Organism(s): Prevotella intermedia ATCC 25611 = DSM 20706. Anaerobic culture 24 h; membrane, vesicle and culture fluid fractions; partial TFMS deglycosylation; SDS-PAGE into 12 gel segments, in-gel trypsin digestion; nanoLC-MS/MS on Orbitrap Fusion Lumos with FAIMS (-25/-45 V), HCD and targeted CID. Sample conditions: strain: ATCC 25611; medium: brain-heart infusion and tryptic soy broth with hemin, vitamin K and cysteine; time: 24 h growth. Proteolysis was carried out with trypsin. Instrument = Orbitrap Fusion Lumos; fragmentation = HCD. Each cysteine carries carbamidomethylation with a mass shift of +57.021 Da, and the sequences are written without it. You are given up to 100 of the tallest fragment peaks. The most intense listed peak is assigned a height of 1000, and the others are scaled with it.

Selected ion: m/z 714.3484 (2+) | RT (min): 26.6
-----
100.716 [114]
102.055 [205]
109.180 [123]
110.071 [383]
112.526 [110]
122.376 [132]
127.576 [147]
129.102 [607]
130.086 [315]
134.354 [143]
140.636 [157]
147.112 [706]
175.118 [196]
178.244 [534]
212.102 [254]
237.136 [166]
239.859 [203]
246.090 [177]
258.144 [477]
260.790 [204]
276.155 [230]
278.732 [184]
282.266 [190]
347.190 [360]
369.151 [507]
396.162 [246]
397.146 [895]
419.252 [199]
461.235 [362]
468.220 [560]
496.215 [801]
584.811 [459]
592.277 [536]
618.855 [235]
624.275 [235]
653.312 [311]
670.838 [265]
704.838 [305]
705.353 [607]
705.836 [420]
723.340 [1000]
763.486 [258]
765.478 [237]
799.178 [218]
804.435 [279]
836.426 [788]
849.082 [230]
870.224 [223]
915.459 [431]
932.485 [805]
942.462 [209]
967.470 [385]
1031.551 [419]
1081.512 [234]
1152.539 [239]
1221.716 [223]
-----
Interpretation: SGN[Deamidated]HVQVIMNAEK (95%)
Theoretical neutral mass: 1426.6875 Da
Precursor error: -3.7 ppm
Cleavages seen: 11 of 12
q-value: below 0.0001
Order taken from the database: G2-N3
Interpreted peaks: 102.055 = imm E; 110.071 = imm H; 129.102 = y1-H2O; 130.086 = y1-NH3; 147.112 = y1; 237.136 = int(HV); 246.090 = int(MN); 258.144 = y2-H2O; 276.155 = y2; 347.190 = y3; 369.151 = a4; 397.146 = b4; 461.235 = y4; 468.220 = a5; 496.215 = b5; 584.811 = y10²⁺; 592.277 = y5; 624.275 = b6; 670.838 = y12²⁺; 705.353 = y6; 705.836 = precursor-NH3²⁺; 723.340 = b7; 804.435 = y7; 836.426 = b8; 915.459 = y8-NH3; 932.485 = y8; 967.470 = b9; 1031.551 = y9; 1081.512 = b10; 1152.539 = b11